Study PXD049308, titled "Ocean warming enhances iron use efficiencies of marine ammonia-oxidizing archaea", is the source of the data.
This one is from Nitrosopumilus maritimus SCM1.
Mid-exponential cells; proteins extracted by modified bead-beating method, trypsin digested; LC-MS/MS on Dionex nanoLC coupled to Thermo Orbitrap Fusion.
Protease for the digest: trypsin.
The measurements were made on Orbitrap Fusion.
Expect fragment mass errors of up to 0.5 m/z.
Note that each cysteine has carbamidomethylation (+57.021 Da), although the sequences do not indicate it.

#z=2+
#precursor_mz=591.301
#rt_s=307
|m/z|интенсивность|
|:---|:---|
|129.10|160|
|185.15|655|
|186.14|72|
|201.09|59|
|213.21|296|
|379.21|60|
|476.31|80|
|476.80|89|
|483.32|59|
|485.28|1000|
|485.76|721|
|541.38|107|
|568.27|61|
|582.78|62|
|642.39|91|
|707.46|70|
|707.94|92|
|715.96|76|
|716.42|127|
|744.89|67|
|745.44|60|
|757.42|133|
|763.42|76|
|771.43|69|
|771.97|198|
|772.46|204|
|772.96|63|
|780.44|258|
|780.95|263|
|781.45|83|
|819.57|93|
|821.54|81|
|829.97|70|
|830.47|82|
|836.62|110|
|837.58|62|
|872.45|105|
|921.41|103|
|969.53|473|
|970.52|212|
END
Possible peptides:
1) LVPDDTHQTR - 99%
Mods: none | Chemical formula: C49H80N16O18 | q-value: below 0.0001 | Protein: Histidine kinase (Nmar_0556, A9A239) | Location: 193-202 | Species: Nitrosopumilus maritimus | Precursor neutral mass: 1180.587 Da | Order taken from the database: L1-V2, H7-R10
Peak assignments:
185.15 a2
213.21 b2
379.21 y6^2+
476.31 y8-H2O^2+
485.28 y8^2+
541.38 y4
642.39 y5
757.42 y6
872.45 y7
969.53 y8
970.52 y8 iso1